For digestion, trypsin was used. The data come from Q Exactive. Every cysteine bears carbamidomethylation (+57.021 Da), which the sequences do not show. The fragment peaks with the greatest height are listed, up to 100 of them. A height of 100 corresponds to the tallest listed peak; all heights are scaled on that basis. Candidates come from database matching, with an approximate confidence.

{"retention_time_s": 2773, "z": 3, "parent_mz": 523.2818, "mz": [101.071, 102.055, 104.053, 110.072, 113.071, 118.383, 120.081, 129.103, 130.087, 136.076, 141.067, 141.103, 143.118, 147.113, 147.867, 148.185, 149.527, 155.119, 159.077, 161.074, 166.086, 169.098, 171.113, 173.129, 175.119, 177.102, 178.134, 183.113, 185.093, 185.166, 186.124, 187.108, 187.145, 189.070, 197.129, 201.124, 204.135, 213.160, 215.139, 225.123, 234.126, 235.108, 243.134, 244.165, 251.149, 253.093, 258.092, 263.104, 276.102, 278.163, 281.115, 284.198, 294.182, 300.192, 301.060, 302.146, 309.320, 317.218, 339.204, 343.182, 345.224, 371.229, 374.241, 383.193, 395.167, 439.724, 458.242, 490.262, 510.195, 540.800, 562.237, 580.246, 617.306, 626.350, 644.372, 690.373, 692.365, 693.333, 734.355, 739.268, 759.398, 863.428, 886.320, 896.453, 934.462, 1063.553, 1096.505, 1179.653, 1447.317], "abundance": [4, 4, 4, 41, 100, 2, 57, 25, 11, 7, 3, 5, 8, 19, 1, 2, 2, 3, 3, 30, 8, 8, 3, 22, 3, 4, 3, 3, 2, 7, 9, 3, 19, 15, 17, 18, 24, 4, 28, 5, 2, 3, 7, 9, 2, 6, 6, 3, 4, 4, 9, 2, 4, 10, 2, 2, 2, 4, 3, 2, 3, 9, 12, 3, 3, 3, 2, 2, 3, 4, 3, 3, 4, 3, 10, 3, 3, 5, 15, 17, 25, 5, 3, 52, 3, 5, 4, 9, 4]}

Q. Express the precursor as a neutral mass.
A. That works out to 1566.824 Da: (m/z − 1.00728) × 3.

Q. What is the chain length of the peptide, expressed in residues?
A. 17 amino acid residues.

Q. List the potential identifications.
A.
- GMSLVALHN[Deamidated]GGGVGIGK	0.99

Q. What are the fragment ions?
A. M immonium at 104.05, H immonium at 110.07, y1-H2O at 129.10, y1-NH3 at 130.09, y1 at 147.11, a2 at 161.07, y2-H2O at 186.12, y2-NH3 at 187.11, b2 at 189.07, y2 at 204.14, b3-H2O at 258.09, b3 at 276.10, LVA internal at 284.20, y7^2 at 294.18, y3-NH3 at 300.19, y3 at 317.22, SLVA internal at 371.23, y4 at 374.24, y12^2 at 540.80, b14-H2O^2 at 617.31, y8 at 644.37, y9 at 759.40, y10 at 896.45, y12-NH3 at 1063.55, y13 at 1179.65

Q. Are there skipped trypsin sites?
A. Count: 0.

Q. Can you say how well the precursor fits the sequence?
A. The error is +3.0 ppm relative to the theoretical m/z of 523.2802.